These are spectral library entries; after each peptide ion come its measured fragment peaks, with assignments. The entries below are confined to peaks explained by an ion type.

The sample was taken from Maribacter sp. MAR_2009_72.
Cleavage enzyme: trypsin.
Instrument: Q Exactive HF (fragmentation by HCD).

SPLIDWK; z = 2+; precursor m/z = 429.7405
60.045	10	a1
70.066	60	Imm-P
84.081	32	Imm-K-NH3
86.097	100	Imm-L/I
88.040	6	Imm-D
129.102	35	y1-H2O
130.086	12	y1-NH3
147.113	26	y1
157.097	36	a2
159.092	8	Imm-W
183.149	17	int(PL-CO)
185.092	27	b2
211.144	15	int(PL)
316.167	8	y2-NH3
333.192	58	y2
342.201	5	int(LID)
386.221	22	y6²⁺
439.256	17	int(PLID)
448.220	14	y3
526.286	5	b5
561.304	19	y4
674.388	17	y5
Confidence in the match: confident

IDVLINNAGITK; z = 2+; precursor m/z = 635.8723
129.102	24	y1-H2O
147.113	20	y1
185.165	18	int(VL-CO)
199.180	21	int(LI-CO)
201.123	32	a2
213.159	16	int(VL)
227.175	13	int(LI)
229.118	77	b2
248.161	24	y2
328.187	94	b3
357.152	11	int(NNAG)
413.274	13	a4
418.263	19	y4
441.271	17	b4
489.299	13	y5
603.347	17	y6
700.364	11	y7-NH3
717.388	80	y7
830.473	100	y8
943.556	55	y9
1042.628	13	y10
Confidence in the match: confident

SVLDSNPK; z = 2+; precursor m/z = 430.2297
60.045	4	a1
70.065	5	Imm-P
72.081	14	Imm-V
84.081	7	Imm-K-NH3
86.097	28	Imm-L/I
87.055	6	Imm-N
129.102	8	y1-H2O
130.086	2	y1-NH3
147.112	7	y1
159.112	100	a2
187.107	24	b2
229.118	2	int(LD)
244.165	19	y2
358.209	2	y3
445.239	13	y4
560.263	11	y5
673.347	22	y6
Confidence in the match: confident

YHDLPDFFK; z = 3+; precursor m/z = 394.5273
84.081	48	Imm-K-NH3
86.097	100	Imm-L/I
88.040	9	Imm-D
110.072	40	Imm-H
120.081	74	Imm-F
129.102	70	y1-H2O
130.086	28	y1-NH3
136.076	22	Imm-Y
147.113	50	y1
213.087	15	int(PD)
253.094	10	int(HD)
276.169	8	y2-H2O
294.182	23	y2
301.128	26	b2
327.170	12	y5²⁺
416.157	65	b3
441.248	19	y3
529.239	27	b4
556.277	19	y4
653.329	7	y5
Confidence in the match: confident